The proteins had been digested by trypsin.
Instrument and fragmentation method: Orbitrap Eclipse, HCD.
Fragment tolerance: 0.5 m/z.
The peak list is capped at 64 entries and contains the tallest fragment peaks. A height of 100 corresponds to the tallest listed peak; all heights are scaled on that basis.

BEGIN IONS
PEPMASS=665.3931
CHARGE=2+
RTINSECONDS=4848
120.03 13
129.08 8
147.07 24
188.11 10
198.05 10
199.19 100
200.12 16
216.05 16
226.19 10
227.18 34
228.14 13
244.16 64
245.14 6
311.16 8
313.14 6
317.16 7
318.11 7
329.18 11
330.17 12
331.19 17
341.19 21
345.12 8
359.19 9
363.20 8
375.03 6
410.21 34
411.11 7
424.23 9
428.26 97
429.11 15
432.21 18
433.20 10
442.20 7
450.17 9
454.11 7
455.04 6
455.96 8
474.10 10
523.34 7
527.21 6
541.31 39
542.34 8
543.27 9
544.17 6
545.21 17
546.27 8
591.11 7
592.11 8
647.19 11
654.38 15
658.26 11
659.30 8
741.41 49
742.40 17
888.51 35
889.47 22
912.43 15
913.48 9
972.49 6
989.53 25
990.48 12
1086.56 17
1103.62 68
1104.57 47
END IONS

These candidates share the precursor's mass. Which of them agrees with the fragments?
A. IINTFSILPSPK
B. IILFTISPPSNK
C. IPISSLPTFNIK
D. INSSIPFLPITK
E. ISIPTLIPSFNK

Candidate A. Matching the b and y ions to the spectrum gives 14 for A, 6 for B, 2 for C, 2 for D and 4 for E.

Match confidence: secure
Assignments: 120.03 immonium F; 129.08 y1-18; 147.07 y1; 199.19 a2; 226.19 y2-18; 227.18 b2; 244.16 y2; 331.19 y3; 341.19 b3; 410.21 y4-18; 424.23 b4-18; 428.26 y4; 429.11 y4 13C; 442.20 b4; 523.34 y5-18; 541.31 y5; 542.34 y5 13C; 654.38 y6; 658.26 b6-18; 741.41 y7; 742.40 y7 13C; 888.51 y8; 889.47 y8 13C; 972.49 y9-17; 989.53 y9; 990.48 y9 13C; 1086.56 b10; 1103.62 y10; 1104.57 y10 13C